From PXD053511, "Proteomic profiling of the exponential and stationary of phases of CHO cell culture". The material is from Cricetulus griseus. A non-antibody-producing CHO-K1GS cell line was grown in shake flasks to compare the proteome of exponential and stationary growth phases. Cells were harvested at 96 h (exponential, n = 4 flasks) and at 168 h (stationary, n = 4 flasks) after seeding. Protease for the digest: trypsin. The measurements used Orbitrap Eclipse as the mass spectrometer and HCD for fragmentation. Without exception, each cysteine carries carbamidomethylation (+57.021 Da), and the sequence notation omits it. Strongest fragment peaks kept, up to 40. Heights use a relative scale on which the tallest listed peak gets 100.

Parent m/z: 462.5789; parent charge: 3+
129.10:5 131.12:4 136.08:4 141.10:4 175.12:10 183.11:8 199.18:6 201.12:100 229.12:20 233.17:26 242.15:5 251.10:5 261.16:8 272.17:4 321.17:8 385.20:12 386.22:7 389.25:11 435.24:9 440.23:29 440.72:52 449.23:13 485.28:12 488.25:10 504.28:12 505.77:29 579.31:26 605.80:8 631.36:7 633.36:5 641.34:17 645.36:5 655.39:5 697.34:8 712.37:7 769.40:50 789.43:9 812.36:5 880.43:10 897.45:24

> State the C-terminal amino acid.
Arginine, symbol R.

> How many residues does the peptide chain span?
It has 12 residues.

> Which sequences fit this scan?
{"DLFLQGAHDTIR": "99%"}

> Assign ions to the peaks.
201.12 = a2+, 440.72 = y8-NH3++, 769.40 = y7+, 440.23 = y8-H2O++, 505.77 = y9++, 233.17 = LF-CO internal, 579.31 = y10++, 897.45 = y8+, 229.12 = b2+, 641.34 = y5+, 449.23 = y8++, 504.28 = y4+, 385.20 = y7++, 389.25 = y3+, 880.43 = y8-NH3+, 175.12 = y1+, 261.16 = LF internal, 321.17 = y5++, 712.37 = y6+, 242.15 = LQ internal